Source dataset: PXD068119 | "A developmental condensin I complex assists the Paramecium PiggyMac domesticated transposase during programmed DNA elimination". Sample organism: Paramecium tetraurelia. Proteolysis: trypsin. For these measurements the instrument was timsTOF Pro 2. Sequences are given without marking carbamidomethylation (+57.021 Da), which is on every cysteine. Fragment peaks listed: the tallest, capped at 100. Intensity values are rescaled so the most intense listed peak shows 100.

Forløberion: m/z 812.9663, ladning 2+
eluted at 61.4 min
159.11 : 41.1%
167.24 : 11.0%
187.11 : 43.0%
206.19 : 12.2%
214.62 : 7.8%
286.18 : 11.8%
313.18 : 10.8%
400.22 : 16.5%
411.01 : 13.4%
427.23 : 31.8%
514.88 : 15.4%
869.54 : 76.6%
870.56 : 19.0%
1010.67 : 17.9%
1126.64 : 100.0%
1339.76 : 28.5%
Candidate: SVVNVEQPILSAQLK
Est. probability: 90%
Modifications: none
Theoretical neutral mass: 1623.9196 Da
Share of listed intensity explained: 66%
Bond coverage: 4 of 14
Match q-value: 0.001
Protein match: DNA polymerase (GSPATT00008489001, A0CMJ3)
Location: 241-255
Species: Paramecium tetraurelia
Measured neutral mass: 1623.918 Da
Residues whose order the peaks leave open: S1-V2, N4-V5, E6-Q7, P8-K15
Assigned peaks: 159.11 [a2]; 187.11 [b2]; 286.18 [b3]; 869.54 [y8]; 1126.64 [y10]; 1339.76 [y12]